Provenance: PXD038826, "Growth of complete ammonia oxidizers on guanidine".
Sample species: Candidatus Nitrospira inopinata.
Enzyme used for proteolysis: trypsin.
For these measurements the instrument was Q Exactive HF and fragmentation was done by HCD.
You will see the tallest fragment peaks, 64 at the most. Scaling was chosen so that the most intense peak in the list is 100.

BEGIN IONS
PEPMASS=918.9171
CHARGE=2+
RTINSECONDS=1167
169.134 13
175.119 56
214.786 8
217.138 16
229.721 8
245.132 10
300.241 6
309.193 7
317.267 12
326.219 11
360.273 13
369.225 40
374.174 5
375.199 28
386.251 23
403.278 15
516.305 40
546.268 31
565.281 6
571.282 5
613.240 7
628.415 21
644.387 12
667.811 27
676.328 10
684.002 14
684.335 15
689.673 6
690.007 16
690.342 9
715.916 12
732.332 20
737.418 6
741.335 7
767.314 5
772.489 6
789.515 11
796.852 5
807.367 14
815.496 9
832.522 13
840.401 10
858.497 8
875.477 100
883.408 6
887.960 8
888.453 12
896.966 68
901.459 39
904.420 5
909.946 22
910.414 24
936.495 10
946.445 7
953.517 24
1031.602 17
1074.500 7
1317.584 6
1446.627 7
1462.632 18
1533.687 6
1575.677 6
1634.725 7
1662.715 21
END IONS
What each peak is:
ion	m/z
y1 +R	175.119
y3 +AE	375.199
y6 +TAE	676.328
y7 +M	807.367
y9(2+) +QR	546.268
y11(2+) +NE	667.811
y12(2+) +E	732.332
y13(2+) +E	796.852
b2 +LM	245.132
b3 +E	374.174
b12	1462.632
b14 +AE	1662.715
y8-NH3	946.445
y9-NH3	1074.500
y11-NH3	1317.584
y12-NH3	1446.627
y13-NH3	1575.677
a2	217.138
a14	1634.725
Match: LMEENEQRMTAEAER [high, 99%]
Chemical formula: C72H121N23O29S2; Theoretical neutral mass: 1835.8142 Da; Taxon: Candidatus Nitrospira; Measured neutral mass: 1835.820 Da; Order not fixed by the main ion series: L1-M2, N5-E6, Q7-R8, T10-E12, A13-E14